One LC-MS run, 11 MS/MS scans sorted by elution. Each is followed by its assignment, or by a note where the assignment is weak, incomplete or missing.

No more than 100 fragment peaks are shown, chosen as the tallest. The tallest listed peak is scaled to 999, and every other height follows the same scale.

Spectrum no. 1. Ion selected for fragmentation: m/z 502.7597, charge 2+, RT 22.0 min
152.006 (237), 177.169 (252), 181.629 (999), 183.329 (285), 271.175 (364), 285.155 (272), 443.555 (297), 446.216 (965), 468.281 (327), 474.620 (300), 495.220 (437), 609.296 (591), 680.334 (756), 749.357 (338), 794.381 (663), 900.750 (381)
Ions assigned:
| m/z | ion |
|---|---|
| 446.216 | y8^2 |
| 680.334 | y6 |
| 794.381 | y7 |
| 609.296 | y5 |
First choice: LPNAGETFR, probability 99%

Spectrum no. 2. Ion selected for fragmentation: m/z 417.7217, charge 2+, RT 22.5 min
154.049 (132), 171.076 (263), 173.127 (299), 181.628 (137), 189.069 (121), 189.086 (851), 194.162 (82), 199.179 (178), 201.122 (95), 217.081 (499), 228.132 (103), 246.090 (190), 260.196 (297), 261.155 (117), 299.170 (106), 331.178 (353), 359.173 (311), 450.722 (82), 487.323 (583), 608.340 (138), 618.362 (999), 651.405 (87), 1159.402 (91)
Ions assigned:
| m/z | ion |
|---|---|
| 618.362 | y6 |
| 189.086 | a2 |
| 487.323 | y5 |
| 217.081 | b2 |
| 359.173 | MGGL internal |
| 260.196 | y2 |
| 246.090 | MGG internal |
| 189.069 | MG internal |
First choice: SEMGGLIK, probability 90%

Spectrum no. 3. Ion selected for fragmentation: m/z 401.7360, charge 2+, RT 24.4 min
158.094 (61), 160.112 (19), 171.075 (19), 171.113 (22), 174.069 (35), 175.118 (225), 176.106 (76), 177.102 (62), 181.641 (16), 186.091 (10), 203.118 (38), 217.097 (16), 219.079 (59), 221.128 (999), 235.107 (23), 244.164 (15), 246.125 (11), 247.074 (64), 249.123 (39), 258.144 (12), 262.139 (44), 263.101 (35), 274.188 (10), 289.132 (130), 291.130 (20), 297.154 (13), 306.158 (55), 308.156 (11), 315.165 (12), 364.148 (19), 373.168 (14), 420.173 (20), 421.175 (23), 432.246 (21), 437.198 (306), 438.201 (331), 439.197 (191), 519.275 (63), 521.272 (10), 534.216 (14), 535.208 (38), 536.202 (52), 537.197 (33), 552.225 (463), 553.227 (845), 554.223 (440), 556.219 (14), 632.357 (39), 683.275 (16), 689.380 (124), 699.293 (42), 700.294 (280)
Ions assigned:
| m/z | ion |
|---|---|
| 689.380 | y7 |
| 519.275 | y5 |
| 262.139 | y2 |
| 632.357 | y6 |
| 171.113 | b2 |
| 432.246 | y4 |
First choice: LGLSGIDK, probability 90%

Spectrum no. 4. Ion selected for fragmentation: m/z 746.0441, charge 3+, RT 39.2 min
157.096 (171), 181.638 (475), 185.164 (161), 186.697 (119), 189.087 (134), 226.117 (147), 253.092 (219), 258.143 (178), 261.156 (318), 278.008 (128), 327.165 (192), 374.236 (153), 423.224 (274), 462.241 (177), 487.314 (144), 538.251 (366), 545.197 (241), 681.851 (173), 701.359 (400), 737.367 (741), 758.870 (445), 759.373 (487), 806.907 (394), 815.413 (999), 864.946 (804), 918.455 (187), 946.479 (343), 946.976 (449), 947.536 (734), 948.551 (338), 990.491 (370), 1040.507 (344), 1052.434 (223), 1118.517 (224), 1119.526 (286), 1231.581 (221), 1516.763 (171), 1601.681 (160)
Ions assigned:
| m/z | ion |
|---|---|
| 815.413 | y14^2 |
| 864.946 | y15^2 |
| 759.373 | y13^2 M+1 |
| 946.976 | y16^2 M+1 |
| 758.870 | y13^2 |
| 701.359 | y12^2 |
| 806.907 | y14-NH3^2 |
| 538.251 | y4 |
| 1040.507 | y18^2 |
| 946.479 | y16^2 |
| 423.224 | y3 |
| 327.165 | b4-H2O |
| 918.455 | b9-H2O |
| 258.143 | b3 |
| 157.096 | b2 |
| 189.087 | TS internal |
First choice: GVTSYVIDTGVNINHKDFEK, probability 90%

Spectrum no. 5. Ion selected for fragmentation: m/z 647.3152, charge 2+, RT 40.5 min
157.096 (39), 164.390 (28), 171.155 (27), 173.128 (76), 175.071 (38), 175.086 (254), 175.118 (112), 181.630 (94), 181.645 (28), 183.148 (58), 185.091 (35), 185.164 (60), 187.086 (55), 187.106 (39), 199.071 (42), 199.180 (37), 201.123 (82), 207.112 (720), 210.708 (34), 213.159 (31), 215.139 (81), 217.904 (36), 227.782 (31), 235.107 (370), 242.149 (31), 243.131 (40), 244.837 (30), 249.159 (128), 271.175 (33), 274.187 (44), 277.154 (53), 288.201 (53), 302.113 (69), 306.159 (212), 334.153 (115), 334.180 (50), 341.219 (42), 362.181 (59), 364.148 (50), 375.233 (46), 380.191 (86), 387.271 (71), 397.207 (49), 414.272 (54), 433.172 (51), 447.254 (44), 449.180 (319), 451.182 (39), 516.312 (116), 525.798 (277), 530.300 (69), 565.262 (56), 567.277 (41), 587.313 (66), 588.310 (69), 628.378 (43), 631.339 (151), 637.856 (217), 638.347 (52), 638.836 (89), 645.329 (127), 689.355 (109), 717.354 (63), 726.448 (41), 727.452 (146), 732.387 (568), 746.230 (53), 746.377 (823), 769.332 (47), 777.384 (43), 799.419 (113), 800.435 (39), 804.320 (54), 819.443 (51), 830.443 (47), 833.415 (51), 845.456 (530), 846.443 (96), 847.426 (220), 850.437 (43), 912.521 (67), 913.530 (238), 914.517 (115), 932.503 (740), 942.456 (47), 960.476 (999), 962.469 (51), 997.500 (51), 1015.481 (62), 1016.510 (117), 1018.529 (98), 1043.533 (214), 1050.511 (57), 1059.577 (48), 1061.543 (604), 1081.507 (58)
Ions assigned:
| m/z | ion |
|---|---|
| 960.476 | y9 |
| 746.377 | y7 |
| 449.180 | b3 |
| 306.159 | a2 |
| 334.153 | b2 |
| 175.118 | y1 |
| 689.355 | y6 |
| 565.262 | y10-NH3^2 |
| 288.201 | y2 |
| 942.456 | y9-H2O |
| 375.233 | y3 |
| 271.175 | y2-NH3 |
First choice: FWDVGGQESLR, probability 99%

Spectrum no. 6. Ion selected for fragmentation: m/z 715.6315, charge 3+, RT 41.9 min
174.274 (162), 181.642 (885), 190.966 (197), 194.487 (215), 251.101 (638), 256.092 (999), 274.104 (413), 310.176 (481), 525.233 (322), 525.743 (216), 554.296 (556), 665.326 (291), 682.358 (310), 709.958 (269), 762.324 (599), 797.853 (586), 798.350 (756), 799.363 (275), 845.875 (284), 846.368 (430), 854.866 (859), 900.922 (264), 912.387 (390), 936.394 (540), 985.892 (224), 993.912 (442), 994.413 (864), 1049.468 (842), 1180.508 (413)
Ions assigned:
| m/z | ion |
|---|---|
| 256.092 | b3-H2O |
| 994.413 | y16^2 M+1 |
| 854.866 | y14^2 |
| 1049.468 | y8 |
| 798.350 | y13^2 M+1 |
| 762.324 | y12^2 |
| 797.853 | y13^2 |
| 554.296 | y4 |
| 936.394 | y15^2 |
| 310.176 | y2 |
| 993.912 | y16^2 |
| 274.104 | b3 |
| 1180.508 | y9 |
| 525.233 | y8^2 |
| 682.358 | y5 |
| 665.326 | y5-NH3 |
| 709.958 | parent-NH3^3 |
First choice: GTDYNADDLMHDDQPFYK, probability 99%

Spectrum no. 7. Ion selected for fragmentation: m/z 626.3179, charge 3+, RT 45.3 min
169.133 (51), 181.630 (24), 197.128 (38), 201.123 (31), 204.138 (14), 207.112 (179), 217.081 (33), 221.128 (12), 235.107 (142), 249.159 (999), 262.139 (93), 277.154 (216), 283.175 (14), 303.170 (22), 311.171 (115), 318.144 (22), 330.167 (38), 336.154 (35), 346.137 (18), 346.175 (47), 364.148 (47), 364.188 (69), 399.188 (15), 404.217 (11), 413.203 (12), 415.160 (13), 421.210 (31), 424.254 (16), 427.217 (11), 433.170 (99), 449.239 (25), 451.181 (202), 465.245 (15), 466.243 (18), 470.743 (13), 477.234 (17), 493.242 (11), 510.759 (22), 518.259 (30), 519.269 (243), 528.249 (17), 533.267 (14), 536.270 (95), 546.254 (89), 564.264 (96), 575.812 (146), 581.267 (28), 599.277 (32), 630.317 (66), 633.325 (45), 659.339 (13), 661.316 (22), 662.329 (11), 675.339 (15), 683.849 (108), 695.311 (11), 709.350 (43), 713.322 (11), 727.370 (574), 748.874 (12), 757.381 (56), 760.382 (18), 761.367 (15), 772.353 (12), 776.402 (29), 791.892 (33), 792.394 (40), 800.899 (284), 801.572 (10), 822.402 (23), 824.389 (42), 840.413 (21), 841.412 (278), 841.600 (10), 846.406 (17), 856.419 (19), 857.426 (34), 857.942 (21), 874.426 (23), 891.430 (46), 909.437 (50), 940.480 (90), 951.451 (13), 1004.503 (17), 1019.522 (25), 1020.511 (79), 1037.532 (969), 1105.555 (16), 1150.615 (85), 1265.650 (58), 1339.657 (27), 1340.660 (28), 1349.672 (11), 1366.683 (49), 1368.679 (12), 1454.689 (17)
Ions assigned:
| m/z | ion |
|---|---|
| 249.159 | a2 |
| 1037.532 | y9 |
| 727.370 | y6 |
| 800.899 | y14^2 |
| 841.412 | y7 |
| 519.269 | y9^2 |
| 277.154 | b2 |
| 451.181 | SFTD internal |
| 207.112 | SF-CO internal |
| 575.812 | y10^2 |
| 235.107 | SF internal |
| 311.171 | PVN internal |
| 683.849 | y12^2 |
| 262.139 | y2 |
| 940.480 | y8 |
| 1150.615 | y10 |
| 1020.511 | y9-NH3 |
| 364.188 | b3 |
| 630.317 | y5 |
| 1265.650 | y11 |
| 757.381 | y13^2 |
| 169.133 | PV-CO internal |
| 1366.683 | y12 |
| 346.175 | b3-H2O |
| 364.148 | FTD internal |
| 633.325 | y11^2 |
| 824.389 | y7-NH3 |
| 792.394 | y14-H2O^2 M+1 |
| 197.128 | PV internal |
| 330.167 | TDL internal |
| 336.154 | SFT internal |
| 217.081 | TD internal |
| 791.892 | y14-H2O^2 |
| 421.210 | y7^2 |
| 201.123 | IS internal |
| 581.267 | PPRDD internal |
| 449.239 | ISFT internal |
| 1019.522 | y9-H2O |
| 822.402 | b7-H2O |
| 318.144 | SFT-H2O internal |
| 510.759 | y9-NH3^2 |
| 840.413 | b7 |
| 346.137 | FTD-H2O internal |
| 477.234 | FTDL internal |
| 424.254 | LPVN internal |
| 675.339 | y12-NH3^2 |
| 533.267 | y4 |
| 470.743 | y8^2 |
| 748.874 | y13-NH3^2 |
| 1349.672 | y12-NH3 |
| 427.217 | TDLP internal |
| 493.242 | b4-H2O |
First choice: YISFTDLPVNPPRDDK, probability 99%

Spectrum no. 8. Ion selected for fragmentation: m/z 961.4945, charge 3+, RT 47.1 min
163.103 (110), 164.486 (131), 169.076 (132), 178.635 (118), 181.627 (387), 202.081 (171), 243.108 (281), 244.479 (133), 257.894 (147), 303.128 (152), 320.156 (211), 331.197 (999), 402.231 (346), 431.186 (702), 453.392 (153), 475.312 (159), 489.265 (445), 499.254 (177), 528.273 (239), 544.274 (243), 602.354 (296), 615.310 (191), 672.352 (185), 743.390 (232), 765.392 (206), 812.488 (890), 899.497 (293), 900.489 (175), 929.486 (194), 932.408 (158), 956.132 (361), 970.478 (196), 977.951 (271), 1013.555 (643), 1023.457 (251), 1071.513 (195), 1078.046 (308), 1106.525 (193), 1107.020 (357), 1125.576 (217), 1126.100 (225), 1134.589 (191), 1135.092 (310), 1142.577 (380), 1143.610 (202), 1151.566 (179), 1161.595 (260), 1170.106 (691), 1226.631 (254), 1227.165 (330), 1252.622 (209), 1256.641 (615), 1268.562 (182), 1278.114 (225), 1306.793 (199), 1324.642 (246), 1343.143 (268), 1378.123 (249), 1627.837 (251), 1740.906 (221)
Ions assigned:
| m/z | ion |
|---|---|
| 331.197 | y3 |
| 812.488 | y8 |
| 431.186 | b4 |
| 1170.106 | y22^2 |
| 1013.555 | y10 |
| 1256.641 | y12 |
| 489.265 | y5 |
| 1142.577 | b11 |
| 402.231 | y4 |
| 1135.092 | y21^2 M+1 |
| 1078.046 | y20^2 |
| 602.354 | y6 |
| 243.108 | NQ internal |
| 1161.595 | y22-NH3^2 |
| 1226.631 | y23^2 |
| 1627.837 | y15 |
| 544.274 | b5 |
| 1740.906 | b16 |
| 1125.576 | b11-NH3 |
| 615.310 | b6 |
| 1134.589 | y21^2 |
| 202.081 | SN internal |
| 303.128 | b3 |
First choice: TSNQIALGNDKIEEINENSPLLSAPSK, probability 99%

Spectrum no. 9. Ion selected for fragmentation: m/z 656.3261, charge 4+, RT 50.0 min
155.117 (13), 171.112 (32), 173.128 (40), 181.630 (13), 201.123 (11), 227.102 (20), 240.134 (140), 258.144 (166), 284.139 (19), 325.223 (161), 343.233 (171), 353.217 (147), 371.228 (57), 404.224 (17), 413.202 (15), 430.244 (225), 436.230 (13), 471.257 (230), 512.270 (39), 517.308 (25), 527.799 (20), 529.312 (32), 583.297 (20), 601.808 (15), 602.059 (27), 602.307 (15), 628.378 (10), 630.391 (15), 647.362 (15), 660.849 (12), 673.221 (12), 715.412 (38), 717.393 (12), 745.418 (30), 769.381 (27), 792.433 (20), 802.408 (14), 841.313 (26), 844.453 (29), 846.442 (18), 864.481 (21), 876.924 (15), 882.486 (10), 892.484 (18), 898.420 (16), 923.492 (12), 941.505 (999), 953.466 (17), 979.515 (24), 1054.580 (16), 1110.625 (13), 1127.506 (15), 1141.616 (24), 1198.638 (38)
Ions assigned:
| m/z | ion |
|---|---|
| 602.059 | y22^4 M+1 |
| 953.466 | y9 |
| 876.924 | y16^2 |
| 602.307 | y22^4 M+2 |
| 601.808 | y22^4 |
First choice: MSPEQALLSLHADYIGGDTANYKK, probability 60%
Probable second peptide in the scan: LGSIPESVVPWK, 2+, precursor 656.37. Ions: b2 171.112, b3 258.144, b4 371.228, y3 430.244, y4 529.312, y5 628.378, y6 715.412, y7 844.453, y8 941.505

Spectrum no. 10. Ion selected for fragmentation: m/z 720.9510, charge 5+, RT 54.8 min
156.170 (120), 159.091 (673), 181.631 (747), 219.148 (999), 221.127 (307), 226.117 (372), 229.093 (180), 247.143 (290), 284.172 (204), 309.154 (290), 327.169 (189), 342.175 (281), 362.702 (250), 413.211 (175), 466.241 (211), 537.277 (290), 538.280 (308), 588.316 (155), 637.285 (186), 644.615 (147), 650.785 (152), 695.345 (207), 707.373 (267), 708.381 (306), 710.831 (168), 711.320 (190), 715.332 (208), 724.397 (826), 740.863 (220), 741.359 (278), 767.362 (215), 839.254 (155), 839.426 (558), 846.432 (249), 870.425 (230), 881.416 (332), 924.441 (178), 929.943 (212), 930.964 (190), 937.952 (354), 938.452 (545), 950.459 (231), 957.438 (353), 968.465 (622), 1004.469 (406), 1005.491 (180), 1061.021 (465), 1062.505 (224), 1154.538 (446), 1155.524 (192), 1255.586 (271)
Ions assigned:
| m/z | ion |
|---|---|
| 219.148 | a2 |
| 724.397 | y6 |
| 159.091 | immonium W |
| 968.465 | y8 |
| 839.426 | y7 |
| 1061.021 | b18^2 |
| 1154.538 | y9 |
| 1004.469 | b17^2 |
| 226.117 | PQ internal |
| 247.143 | b2 |
| 342.175 | NNI internal |
| 741.359 | y12^2 M+1 |
| 1255.586 | y10 |
| 707.373 | y6-NH3 |
| 362.702 | y6^2 |
| 950.459 | y8-H2O |
| 740.863 | y12^2 |
| 284.172 | y2 |
| 229.093 | NN internal |
| 413.211 | y3 |
| 588.316 | b5 |
First choice: FVNNIFPYHGYIHNYGAIPQTWEDPTIEHK, probability 90%

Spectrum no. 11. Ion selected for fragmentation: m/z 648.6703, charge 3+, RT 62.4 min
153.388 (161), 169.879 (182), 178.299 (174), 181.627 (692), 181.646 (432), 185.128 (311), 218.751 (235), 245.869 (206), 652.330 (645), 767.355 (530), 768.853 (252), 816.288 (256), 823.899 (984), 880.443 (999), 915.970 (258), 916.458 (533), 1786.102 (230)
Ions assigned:
| m/z | ion |
|---|---|
| 880.443 | y13^2 |
| 823.899 | y12^2 |
| 652.330 | y9^2 |
| 767.355 | y11^2 |
| 185.128 | b2 |
First choice: LALIDDFREAYYWLR, probability 90%

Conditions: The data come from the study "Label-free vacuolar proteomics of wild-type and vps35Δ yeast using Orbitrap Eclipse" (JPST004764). Source organism: Saccharomyces cerevisiae. The study asks which proteins, especially retromer cargoes, accumulate in the vacuole when the retromer subunit Vps35 is missing. Vacuoles were isolated from wild-type and vps35 deletion budding yeast grown to stationary phase and compared by label-free proteomics. Recorded for this sample: strain: BY4741; material: isolated vacuoles; genotype: vps35 deletion; time: stationary phase. Protease: trypsin. Note that the data were acquired on Orbitrap Eclipse with HCD fragmentation.